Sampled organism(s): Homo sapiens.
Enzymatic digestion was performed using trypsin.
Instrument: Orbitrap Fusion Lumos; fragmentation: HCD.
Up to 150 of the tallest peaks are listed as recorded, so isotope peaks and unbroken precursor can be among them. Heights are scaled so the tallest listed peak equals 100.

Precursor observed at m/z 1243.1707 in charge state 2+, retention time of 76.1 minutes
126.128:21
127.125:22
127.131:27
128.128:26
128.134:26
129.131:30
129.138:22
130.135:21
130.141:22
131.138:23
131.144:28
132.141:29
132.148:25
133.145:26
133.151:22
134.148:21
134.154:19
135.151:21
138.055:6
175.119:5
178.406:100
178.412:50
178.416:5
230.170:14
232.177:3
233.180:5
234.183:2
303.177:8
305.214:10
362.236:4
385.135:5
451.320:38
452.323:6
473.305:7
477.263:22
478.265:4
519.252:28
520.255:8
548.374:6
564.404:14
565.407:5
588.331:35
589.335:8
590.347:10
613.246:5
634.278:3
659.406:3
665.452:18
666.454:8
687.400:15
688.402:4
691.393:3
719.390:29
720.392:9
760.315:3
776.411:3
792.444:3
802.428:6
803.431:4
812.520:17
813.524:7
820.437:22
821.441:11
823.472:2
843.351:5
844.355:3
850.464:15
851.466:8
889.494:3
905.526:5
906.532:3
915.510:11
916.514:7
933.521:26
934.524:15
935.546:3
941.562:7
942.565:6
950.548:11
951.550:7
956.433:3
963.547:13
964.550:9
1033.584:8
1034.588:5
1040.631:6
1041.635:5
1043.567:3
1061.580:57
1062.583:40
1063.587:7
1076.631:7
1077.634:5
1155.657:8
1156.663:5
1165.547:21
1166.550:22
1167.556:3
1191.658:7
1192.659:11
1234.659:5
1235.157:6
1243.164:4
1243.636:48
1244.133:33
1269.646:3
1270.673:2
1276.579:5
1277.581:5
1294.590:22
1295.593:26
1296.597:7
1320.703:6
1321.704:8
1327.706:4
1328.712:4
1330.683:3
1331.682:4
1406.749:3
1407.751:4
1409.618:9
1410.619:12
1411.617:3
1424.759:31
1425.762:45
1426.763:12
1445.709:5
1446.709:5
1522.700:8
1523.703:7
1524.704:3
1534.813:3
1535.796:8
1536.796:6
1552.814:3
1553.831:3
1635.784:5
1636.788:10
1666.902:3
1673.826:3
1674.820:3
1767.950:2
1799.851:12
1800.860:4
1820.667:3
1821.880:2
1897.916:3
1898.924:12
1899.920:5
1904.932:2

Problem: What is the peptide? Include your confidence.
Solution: (+304.21)-GDLETLQPGDDVEFTIK(+304.21)
Confidence in the match: 0.99

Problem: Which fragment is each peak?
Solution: 126.128 = tag reporter | 127.125 = tag reporter | 127.131 = tag reporter | 128.128 = tag reporter | 128.134 = tag reporter | 129.131 = tag reporter | 129.138 = tag reporter | 130.135 = tag reporter | 130.141 = tag reporter | 131.138 = tag reporter | 131.144 = tag reporter | 132.141 = tag reporter | 132.148 = tag reporter | 133.145 = tag reporter | 133.151 = tag reporter | 134.148 = tag reporter | 134.154 = tag reporter | 135.151 = tag reporter | 305.214 = whole tag | 362.236 = b1+ | 385.135 = internal PGDD | 451.320 = y1+ | 452.323 = y1+ isotope | 477.263 = b2+ | 478.265 = b2+ isotope | 564.404 = y2+ | 565.407 = y2+ isotope | 590.347 = b3+ | 613.246 = internal PGDDVE | 665.452 = y3+ | 666.454 = y3+ isotope | 691.393 = a4+ | 719.390 = b4+ | 720.392 = b4+ isotope | 792.444 = a5+ | 802.428 = b5-H2O+ | 803.431 = b5-H2O+ isotope | 812.520 = y4+ | 813.524 = y4+ isotope | 820.437 = b5+ | 821.441 = b5+ isotope | 905.526 = a6+ | 906.532 = a6+ isotope | 915.510 = b6-H2O+ | 916.514 = b6-H2O+ isotope | 933.521 = b6+ | 934.524 = b6+ isotope | 941.562 = y5+ | 942.565 = y5+ isotope | 1033.584 = a7+ | 1034.588 = a7+ isotope | 1040.631 = y6+ | 1041.635 = y6+ isotope | 1043.567 = b7-H2O+ | 1061.580 = b7+ | 1062.583 = b7+ isotope | 1063.587 = b7+ 2nd isotope | 1155.657 = y7+ | 1156.663 = y7+ isotope | 1234.659 = prec-NH3++ | 1235.157 = prec-NH3++ isotope | 1243.164 = prec++ | 1327.706 = y9+ | 1328.712 = y9+ isotope | 1330.683 = b10+ | 1331.682 = b10+ isotope | 1406.749 = y10-H2O+ | 1407.751 = y10-H2O+ isotope | 1424.759 = y10+ | 1425.762 = y10+ isotope | 1426.763 = y10+ 2nd isotope | 1445.709 = b11+ | 1446.709 = b11+ isotope | 1534.813 = y11-H2O+ | 1535.796 = y11-NH3+ | 1536.796 = y11-NH3+ isotope | 1552.814 = y11+ | 1553.831 = y11+ isotope | 1673.826 = b13+ | 1674.820 = b13+ isotope

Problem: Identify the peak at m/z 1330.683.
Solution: The peak at m/z 1330.683 is the ion b10+, which here means the first 10 residues (GDLETLQPGD), charge 1+.

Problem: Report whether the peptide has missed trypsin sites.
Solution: No missed sites.

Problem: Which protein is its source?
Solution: Cold shock domain-containing protein E1 (CSDE1, O75534), residues 218 to 234.